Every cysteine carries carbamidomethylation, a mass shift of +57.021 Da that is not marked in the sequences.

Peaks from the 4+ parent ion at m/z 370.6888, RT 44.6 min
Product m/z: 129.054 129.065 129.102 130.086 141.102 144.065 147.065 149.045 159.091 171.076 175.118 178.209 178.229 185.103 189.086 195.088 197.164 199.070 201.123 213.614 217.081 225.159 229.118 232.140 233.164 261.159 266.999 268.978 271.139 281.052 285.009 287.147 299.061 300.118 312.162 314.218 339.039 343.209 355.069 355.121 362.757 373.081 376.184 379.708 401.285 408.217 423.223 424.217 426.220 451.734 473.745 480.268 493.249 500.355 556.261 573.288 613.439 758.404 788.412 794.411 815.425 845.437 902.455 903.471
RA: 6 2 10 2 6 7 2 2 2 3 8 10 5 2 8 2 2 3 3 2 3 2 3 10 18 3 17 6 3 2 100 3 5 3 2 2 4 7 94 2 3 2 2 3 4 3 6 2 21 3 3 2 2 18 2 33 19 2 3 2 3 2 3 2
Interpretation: FIDTTSK[GG]FGHGR
Confidence in the match: 99%
PTMs: a diglycine remnant of ubiquitin on K7
Theoretical neutral mass: 1478.7266 Da
Backbone bonds with an ion: 9 of 11
Stretches of unproven order: F1-I2
Interpreted peaks: y1 (175.12), y3^2 (185.10), y4^2 (213.61), y2 (232.14), a2 (233.16), b2 (261.16), y5^2 (287.15), b3 (376.18), y6^2 (408.22), y4 (426.22), y7^2 (451.73), y8-H2O^2 (493.25), y5-NH3 (556.26), y5 (573.29), y6 (815.43), y7 (902.46)

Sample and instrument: organism=Homo sapiens. Sample conditions: strain: HEK293T; material: cells; genotype: mysterin ATPase mutant (K2426A/K2775A) overexpression; extract: K-ε-GG ubiquitin remnant peptide enrichment. The protease used was trypsin. Acquisition details: instrument Orbitrap Fusion Lumos, fragmentation HCD.